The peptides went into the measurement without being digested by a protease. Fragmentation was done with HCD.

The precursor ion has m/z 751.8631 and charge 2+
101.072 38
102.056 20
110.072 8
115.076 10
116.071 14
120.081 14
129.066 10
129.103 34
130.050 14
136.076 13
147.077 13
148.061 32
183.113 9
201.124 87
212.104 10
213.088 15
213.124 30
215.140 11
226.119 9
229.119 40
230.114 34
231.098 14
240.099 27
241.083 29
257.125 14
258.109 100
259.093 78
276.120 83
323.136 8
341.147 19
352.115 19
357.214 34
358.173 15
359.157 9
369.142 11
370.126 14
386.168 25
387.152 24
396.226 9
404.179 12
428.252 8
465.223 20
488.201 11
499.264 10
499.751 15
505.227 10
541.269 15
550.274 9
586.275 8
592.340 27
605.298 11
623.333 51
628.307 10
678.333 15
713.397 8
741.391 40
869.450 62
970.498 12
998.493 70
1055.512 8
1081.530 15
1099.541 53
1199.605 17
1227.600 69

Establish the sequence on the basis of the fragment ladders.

The precursor m/z of 751.8631 at charge 2+ translates to a neutral mass of 1501.712 Da.

Stepping through the y ions from the C-terminus, beginning from water plus a proton (19.018):
y1 148.061: +129.043 = E
y2 276.120: +128.059 = Q
y3 404.179: +128.059 = Q
y4 505.227: +101.048 = T
From the end of the y ladder to the whole peptide (MH+): 997.49 = a gap (residues unknown)

b-ion series, N-terminus onward, starting at 1.007 (a proton):
b2 229.119: +228.112 = a gap consistent with D + L/I, or E + V, or M + P
b 499.264: +270.145 = a gap consistent with N + R
b 628.307: +129.043 = E
b 741.391: +113.084 = L/I
b 869.450: +128.059 = Q
b 998.493: +129.043 = E
b 1099.541: +101.048 = T
b 1227.600: +128.059 = Q
Delta mass, final b ion to full peptide (MH+ minus water): 257.11 = a gap consistent with A + W, or E + Q

Combined: {228.112}{270.145}ELQETQQE. These steps give only the mass of each gap. Any L could be I.

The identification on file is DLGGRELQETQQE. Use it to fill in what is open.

DL weighs 228.111, for the gap of 228.112.
GGR weighs 270.144, for the gap of 270.145.
The whole peptide comes to 1501.701 Da, against 1501.712 measured.

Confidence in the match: very high, 99%
Peak assignments: 101.072 [immonium Q] | 102.056 [immonium E] | 130.050 [y1-H2O] | 148.061 [y1] | 201.124 [a2] | 212.104 [TQ-H2O internal] | 213.088 [ET-H2O internal] | 229.119 [b2] | 230.114 [TQ internal] | 231.098 [ET internal] | 257.125 [QQ internal] | 258.109 [y2-H2O] | 259.093 [y2-NH3] | 276.120 [y2] | 341.147 [QET-H2O internal] | 358.173 [TQQ internal] | 359.157 [QET internal] | 386.168 [y3-H2O] | 387.152 [y3-NH3] | 404.179 [y3] | 488.201 [y4-NH3] | 499.264 [b5] | 499.751 [b9(2+)] | 505.227 [y4] | 541.269 [b10-H2O(2+)] | 550.274 [b10(2+)] | 605.298 [b11-H2O(2+)] | 628.307 [b6] | 678.333 [b12(2+)] | 713.397 [a7] | 741.391 [b7] | 869.450 [b8] | 970.498 [a9] | 998.493 [b9] | 1081.530 [b10-H2O] | 1099.541 [b10] | 1199.605 [a11] | 1227.600 [b11]